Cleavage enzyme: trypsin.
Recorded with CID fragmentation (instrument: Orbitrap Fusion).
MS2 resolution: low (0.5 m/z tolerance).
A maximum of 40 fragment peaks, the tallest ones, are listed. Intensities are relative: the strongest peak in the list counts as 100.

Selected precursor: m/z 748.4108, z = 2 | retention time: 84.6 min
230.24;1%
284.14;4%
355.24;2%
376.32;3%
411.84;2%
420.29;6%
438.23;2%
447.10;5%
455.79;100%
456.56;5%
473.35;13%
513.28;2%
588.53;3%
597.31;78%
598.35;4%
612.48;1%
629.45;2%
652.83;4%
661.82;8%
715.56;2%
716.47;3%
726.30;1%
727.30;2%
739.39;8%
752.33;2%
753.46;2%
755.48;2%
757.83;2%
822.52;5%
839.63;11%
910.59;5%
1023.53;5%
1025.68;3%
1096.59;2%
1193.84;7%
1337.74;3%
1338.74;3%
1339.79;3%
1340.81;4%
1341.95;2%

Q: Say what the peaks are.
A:
376.32 → y1
473.35 → y2
629.45 → y3
839.63 → y5
420.29 → y5²⁺
910.59 → y6
455.79 → y6²⁺
1025.68 → y7
513.28 → y7²⁺
1193.84 → y9
597.31 → y9²⁺
1023.53 → b9
612.48 → y3-NH3
822.52 → y5-NH3
588.53 → y9-H2O²⁺
739.39 → p-H2O²⁺

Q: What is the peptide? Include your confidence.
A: [Acetyl]-MEPADAPLRPK[TMT6plex], 99%